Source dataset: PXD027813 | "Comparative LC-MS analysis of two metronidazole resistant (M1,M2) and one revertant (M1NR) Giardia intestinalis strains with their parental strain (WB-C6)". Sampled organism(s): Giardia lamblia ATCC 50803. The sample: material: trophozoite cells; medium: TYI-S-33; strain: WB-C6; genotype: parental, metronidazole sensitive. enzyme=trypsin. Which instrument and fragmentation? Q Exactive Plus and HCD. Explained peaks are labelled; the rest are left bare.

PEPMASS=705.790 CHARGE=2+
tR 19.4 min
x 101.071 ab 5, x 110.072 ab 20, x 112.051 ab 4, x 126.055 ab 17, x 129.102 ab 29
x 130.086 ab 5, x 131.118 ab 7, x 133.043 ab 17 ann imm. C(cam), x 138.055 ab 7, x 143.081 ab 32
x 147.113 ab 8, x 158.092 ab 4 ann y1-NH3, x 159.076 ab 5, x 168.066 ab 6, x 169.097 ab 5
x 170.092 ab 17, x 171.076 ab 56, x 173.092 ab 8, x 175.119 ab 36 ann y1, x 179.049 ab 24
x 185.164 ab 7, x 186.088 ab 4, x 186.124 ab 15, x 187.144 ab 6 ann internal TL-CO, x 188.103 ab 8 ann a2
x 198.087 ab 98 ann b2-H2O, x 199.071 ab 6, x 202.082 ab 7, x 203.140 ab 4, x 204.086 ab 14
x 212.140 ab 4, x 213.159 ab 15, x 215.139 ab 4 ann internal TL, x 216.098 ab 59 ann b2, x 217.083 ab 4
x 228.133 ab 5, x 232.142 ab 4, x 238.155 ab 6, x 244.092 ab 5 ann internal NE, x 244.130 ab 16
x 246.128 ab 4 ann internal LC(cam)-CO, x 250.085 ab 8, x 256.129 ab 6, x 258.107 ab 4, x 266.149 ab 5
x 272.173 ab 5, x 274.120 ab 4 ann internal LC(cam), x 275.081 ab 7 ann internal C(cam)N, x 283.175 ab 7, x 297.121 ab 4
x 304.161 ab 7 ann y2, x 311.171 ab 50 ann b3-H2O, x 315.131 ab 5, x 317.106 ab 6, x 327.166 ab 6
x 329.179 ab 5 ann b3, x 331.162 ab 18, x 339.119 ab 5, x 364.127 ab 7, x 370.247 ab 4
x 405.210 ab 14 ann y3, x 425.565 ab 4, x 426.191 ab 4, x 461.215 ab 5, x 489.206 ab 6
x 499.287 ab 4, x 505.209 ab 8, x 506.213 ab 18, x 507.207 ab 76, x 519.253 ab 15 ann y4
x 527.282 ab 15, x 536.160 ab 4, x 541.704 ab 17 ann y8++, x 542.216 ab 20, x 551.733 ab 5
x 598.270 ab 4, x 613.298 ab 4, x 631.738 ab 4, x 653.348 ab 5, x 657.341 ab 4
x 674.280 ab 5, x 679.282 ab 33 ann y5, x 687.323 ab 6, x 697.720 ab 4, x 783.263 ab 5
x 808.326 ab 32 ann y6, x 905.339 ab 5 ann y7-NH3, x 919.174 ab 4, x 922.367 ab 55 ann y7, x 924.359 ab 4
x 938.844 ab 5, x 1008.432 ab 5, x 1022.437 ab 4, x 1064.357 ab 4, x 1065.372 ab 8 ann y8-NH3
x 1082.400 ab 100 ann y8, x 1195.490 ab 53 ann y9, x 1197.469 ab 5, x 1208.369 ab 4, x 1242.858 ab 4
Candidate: (cam)-GTLC(cam)NEC(cam)NTER - likely, 70%; alternatively another sequence or form - long shot, 30%